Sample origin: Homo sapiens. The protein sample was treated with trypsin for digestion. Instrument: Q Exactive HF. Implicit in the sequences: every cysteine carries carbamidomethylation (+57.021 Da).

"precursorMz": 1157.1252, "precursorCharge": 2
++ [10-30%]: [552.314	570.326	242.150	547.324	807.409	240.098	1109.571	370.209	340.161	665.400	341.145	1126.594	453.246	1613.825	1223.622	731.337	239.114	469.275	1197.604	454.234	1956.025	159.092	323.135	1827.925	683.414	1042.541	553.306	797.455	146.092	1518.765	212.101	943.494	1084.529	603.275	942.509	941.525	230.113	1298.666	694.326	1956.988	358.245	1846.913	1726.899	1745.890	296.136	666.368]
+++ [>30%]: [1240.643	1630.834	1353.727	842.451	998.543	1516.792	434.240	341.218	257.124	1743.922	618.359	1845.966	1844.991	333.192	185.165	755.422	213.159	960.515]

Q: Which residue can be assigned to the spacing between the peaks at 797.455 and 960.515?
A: Taking the difference yields 163.060, in agreement with tyrosine (Y), residue mass 163.063.

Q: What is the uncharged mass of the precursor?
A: Subtract 1.00728 from the m/z and multiply the result by 2: 2312.236 Da.

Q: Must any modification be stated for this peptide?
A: No modification to report.

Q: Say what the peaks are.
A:
| m/z | ion |
|---|---|
| 333.19 | y2 +WK |
| 434.24 | y3 +T |
| 547.32 | y4 +L |
| 618.36 | y5 +A |
| 755.42 | y6 +H |
| 842.45 | y7 +S |
| 941.53 | y8 +V |
| 998.54 | y9 +G |
| 1126.59 | y10 +Q |
| 1240.64 | y11 +N |
| 1353.73 | y12 +I |
| 1516.79 | y13 +Y |
| 1630.83 | y14 +N |
| 1743.92 | y15 +L |
| 213.16 | b2 +VL |
| 341.22 | b3 +Q |
| 469.28 | b4 +Q |
| 570.33 | b5 +T |
| 683.41 | b6 +L |
| 797.46 | b7 +N |
| 960.52 | b8 +Y |
| 1109.57 | y10-NH3 |
| 1223.62 | y11-NH3 |
| 1613.83 | y14-NH3 |
| 807.41 | y14-NH3^2 |
| 1726.90 | y15-NH3 |
| 1827.93 | y16-NH3 |
| 1042.54 | y18-NH3^2 |
| 552.31 | b5-H2O |
| 665.40 | b6-H2O |
| 942.51 | b8-H2O |
| 943.49 | b8-NH3 |
| 1298.67 | b11-NH3 |
| 185.17 | a2 |
| 212.10 | internal-QT-H2O |
| 230.11 | internal-QT |
| 242.15 | internal-LQ |
| 257.12 | internal-QQ |
| 296.14 | internal-SHA |
| 370.21 | internal-LQQ |
| 159.09 | imm. W |

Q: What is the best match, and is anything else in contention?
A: VLQQTLNYINQGVSHALTWK (confidence 0.99)